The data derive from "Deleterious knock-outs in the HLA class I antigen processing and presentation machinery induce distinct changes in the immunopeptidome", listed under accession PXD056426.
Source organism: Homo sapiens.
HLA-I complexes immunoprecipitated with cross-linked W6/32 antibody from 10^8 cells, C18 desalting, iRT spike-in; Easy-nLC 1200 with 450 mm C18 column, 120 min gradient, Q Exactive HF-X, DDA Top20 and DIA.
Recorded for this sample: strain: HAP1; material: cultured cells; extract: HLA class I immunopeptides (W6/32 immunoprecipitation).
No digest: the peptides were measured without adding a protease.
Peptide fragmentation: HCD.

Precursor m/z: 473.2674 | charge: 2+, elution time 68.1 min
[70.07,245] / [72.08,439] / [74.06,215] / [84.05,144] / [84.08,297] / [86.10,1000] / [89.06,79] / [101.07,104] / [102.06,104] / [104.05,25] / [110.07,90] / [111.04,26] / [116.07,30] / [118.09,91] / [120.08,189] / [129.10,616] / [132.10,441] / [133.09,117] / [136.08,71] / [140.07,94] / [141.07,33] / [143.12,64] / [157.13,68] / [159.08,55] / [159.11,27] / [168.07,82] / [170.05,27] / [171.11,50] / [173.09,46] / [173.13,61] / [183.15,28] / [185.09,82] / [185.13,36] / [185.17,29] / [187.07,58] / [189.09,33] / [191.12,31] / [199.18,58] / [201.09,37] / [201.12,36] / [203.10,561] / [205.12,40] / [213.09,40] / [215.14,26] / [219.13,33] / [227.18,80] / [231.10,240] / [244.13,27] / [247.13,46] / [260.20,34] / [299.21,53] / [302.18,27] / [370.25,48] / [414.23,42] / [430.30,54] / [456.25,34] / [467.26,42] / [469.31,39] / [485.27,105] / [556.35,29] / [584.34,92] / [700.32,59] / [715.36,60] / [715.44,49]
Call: TEDGLKAVI
Match confidence: 0.95
Modified residues: none | Molecular formula: C41H72N10O15 | Precursor mass error: +2.5 ppm | Bonds covered: 4 of 8 | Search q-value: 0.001 | Species: Homo sapiens | Measured neutral mass: 944.520 Da | Order not fixed by the main ion series: T1-E2, D3-L5, K6-A7
Annotated peaks:
[70.07,245] none / [72.08,439] imm. V / [74.06,215] a1 / [84.05,144] imm. E-H2O / [84.08,297] imm. K-NH3 / [86.10,1000] imm. L/I / [89.06,79] none / [101.07,104] none / [102.06,104] imm. E / [104.05,25] none / [110.07,90] none / [111.04,26] none / [116.07,30] none / [118.09,91] none / [120.08,189] none / [129.10,616] none / [132.10,441] y1 / [133.09,117] none / [136.08,71] none / [140.07,94] none / [141.07,33] none / [143.12,64] internal GL-CO / [157.13,68] none / [159.08,55] none / [159.11,27] none / [168.07,82] none / [170.05,27] none / [171.11,50] internal GL / [173.09,46] none / [173.13,61] none / [183.15,28] none / [185.09,82] none / [185.13,36] none / [185.17,29] none / [187.07,58] none / [189.09,33] none / [191.12,31] none / [199.18,58] none / [201.09,37] none / [201.12,36] none / [203.10,561] a2 / [205.12,40] none / [213.09,40] b2-H2O / [215.14,26] none / [219.13,33] none / [227.18,80] none / [231.10,240] b2 / [244.13,27] none / [247.13,46] none / [260.20,34] none / [299.21,53] internal GLK / [302.18,27] none / [370.25,48] internal GLKA / [414.23,42] y8-NH3++ / [430.30,54] y4 / [456.25,34] none / [467.26,42] none / [469.31,39] none / [485.27,105] none / [556.35,29] none / [584.34,92] none / [700.32,59] none / [715.36,60] b7 / [715.44,49] y7